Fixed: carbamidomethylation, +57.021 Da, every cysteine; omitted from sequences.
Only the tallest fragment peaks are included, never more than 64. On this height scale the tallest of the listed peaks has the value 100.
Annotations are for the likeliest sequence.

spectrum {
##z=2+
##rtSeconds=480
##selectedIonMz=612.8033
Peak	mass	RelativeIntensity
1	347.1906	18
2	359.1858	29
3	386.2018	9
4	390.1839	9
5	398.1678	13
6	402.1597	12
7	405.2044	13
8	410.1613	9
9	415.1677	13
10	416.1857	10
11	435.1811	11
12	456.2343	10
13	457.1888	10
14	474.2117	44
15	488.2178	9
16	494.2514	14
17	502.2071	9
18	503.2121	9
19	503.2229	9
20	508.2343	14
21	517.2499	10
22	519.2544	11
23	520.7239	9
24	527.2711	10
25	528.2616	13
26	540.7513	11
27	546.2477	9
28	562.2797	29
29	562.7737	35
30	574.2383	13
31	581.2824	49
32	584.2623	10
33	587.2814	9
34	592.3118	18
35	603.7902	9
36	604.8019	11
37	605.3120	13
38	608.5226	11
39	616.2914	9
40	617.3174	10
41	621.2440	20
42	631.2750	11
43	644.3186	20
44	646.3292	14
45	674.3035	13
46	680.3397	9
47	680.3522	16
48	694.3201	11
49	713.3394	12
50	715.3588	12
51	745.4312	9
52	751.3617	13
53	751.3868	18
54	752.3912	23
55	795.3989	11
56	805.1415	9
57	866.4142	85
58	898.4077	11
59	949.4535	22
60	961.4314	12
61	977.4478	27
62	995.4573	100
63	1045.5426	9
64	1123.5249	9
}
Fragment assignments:
y3: 347.1906
b3: 359.1858
int(SFAE): 435.1811
b4-17: 457.1888
b4: 474.2117
y4: 494.2514
y10(2+): 562.2797
y5: 581.2824
parent-18(2+): 603.7902
b6: 644.3186
y6: 680.3522
b7-18: 713.3394
y7: 751.3868
y8: 866.4142
b9: 949.4535
y9-18: 977.4478
y9: 995.4573
Candidates:
1) TKEDAVSFAEK (very strong)
Calculated monoisotopic mass: 1223.6034 Da | Error: -9.2 ppm | Backbone bonds with an ion: 9 of 10 | Residues the ladder does not order: E10-K11

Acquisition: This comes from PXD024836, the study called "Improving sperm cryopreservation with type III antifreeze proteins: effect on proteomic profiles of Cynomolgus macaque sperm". Experimental condition: organism: Macaca fascicularis; material: sperm. The proteins were cleaved with trypsin. MS instrument: timsTOF Pro.